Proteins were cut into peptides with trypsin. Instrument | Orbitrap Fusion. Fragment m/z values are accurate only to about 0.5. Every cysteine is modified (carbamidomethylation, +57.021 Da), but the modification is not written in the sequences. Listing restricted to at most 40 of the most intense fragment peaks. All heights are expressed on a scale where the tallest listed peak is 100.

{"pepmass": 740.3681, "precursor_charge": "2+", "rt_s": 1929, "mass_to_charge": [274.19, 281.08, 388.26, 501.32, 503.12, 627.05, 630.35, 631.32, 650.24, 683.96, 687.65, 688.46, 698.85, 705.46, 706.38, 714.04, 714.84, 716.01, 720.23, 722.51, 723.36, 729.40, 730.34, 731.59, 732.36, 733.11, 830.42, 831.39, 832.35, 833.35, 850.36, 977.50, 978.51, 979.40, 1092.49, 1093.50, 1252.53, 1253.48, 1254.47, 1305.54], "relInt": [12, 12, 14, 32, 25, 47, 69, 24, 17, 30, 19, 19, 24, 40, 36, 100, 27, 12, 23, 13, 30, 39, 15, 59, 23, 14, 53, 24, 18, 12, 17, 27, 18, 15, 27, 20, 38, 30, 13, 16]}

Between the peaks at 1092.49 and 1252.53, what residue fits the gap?
The spacing comes out at 160.04. That corresponds to cysteine (C) with carbamidomethylation, residue mass 160.03.

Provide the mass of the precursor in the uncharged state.
The expression (m/z − 1.00728) × 2 evaluates to 1478.722 Da.

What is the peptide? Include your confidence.
INCDFTVENLVR (99%)

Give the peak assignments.
y2 274.19, b3 388.26, y4 501.32, b4 503.12, y10^2 627.05, y5 630.35, y5 13C 631.32, b5 650.24, y11^2 683.96, y6 729.40, y6 13C 730.34, p-H2O^2 731.59, y7 830.42, y7 13C 831.39, b7 850.36, y8 977.50, y8 13C 978.51, b8 979.40, y9 1092.49, y10 1252.53, y10 13C 1253.48, b11 1305.54

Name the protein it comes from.
V-ATPase E-subunit VatE (B2M23_18735, A0AAC9QX75), residues 175 to 186 (other genes whose proteins hold it: 1).